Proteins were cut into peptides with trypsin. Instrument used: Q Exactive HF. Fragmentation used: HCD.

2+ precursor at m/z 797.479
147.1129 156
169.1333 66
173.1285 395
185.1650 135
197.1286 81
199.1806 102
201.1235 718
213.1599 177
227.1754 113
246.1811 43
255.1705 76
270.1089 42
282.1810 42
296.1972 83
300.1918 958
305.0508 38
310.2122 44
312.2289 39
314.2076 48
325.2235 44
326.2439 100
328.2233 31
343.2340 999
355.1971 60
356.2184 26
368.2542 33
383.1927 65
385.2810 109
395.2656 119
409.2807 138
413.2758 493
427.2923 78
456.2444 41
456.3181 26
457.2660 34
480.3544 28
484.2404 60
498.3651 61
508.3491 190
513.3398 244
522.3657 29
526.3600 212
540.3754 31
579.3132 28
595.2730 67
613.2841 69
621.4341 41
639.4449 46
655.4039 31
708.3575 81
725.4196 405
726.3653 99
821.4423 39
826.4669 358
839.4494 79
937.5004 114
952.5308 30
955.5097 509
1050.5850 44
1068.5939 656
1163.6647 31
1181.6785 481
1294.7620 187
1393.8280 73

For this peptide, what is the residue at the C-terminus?
Lysine, K.

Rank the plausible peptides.
TVVILIETPDGIPVK
Estimated confidence: very strong

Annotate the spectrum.
y1 = 147.1129 | int. PV-CO = 169.1333 | a2 = 173.1285 | int. VI-CO = 185.1650 | int. PV = 197.1286 | int. IL-CO = 199.1806 | b2 = 201.1235 | int. VI = 213.1599 | int. IL = 227.1754 | y2 = 246.1811 | int. PDG = 270.1089 | b3-H2O = 282.1810 | b3 = 300.1918 | int. IPV = 310.2122 | int. VVI = 312.2289 | y3-H2O = 325.2235 | int. VIL = 326.2439 | y3 = 343.2340 | int. LIE = 356.2184 | int. PDGI = 383.1927 | a4 = 385.2810 | b4-H2O = 395.2656 | b4 = 413.2758 | y4 = 456.3181 | int. LIET = 457.2660 | a5 = 498.3651 | b5-H2O = 508.3491 | y5 = 513.3398 | b5 = 526.3600 | int. PDGIPV = 579.3132 | b6-H2O = 621.4341 | b6 = 639.4449 | y7 = 725.4196 | y8 = 826.4669 | y9-H2O = 937.5004 | y9 = 955.5097 | y10-H2O = 1050.5850 | y10 = 1068.5939 | y11-H2O = 1163.6647 | y11 = 1181.6785 | y12 = 1294.7620 | y13 = 1393.8280